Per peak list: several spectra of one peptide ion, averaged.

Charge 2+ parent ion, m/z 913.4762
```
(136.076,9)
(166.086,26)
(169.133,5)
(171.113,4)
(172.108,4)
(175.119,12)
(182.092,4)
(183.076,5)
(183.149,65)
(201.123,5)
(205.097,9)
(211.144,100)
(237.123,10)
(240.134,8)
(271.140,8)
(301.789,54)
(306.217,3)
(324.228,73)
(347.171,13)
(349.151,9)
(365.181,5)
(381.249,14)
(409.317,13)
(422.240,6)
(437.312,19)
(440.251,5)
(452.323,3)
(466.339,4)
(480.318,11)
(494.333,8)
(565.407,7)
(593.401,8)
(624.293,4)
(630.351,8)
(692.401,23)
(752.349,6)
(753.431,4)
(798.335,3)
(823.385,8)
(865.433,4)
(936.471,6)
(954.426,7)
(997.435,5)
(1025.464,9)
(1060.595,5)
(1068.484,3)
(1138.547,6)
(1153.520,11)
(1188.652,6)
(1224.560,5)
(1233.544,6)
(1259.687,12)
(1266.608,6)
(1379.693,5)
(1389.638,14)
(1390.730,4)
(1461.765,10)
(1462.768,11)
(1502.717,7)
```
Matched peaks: y1 166.086; internal LG 171.113; a2 183.149; b2 211.144; y2 237.123; internal AQA 271.140; b3-H2O 306.217; b3 324.228; y3-H2O 347.171; y3 365.181; internal PILG 381.249; a4 409.317; b4 437.312; a5 466.339; internal PILGV 480.318; b5 494.333; a6 565.407; b6 593.401; b12^2 630.351; b7 753.431; b10 1060.595; b11 1188.652; y11 1233.544; b12 1259.687; y13 1389.638; b13 1390.730; b14 1461.765; b14 iso1 1462.768; y14 1502.717
Peptide: LPILGVC[+57.0215]LGHQAMAQAF
Confidence: confident
PTMs: carbamidomethylation on C7
Chemical formula: C82H132N22O21S2
Explained intensity: 66%
Protein match: Aminodeoxychorismate synthase component 2 (pabA, P00903)
Order not shown by the fragments: L1-P2, L8-H10

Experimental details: Sample from Escherichia coli. Ions fragmented via HCD.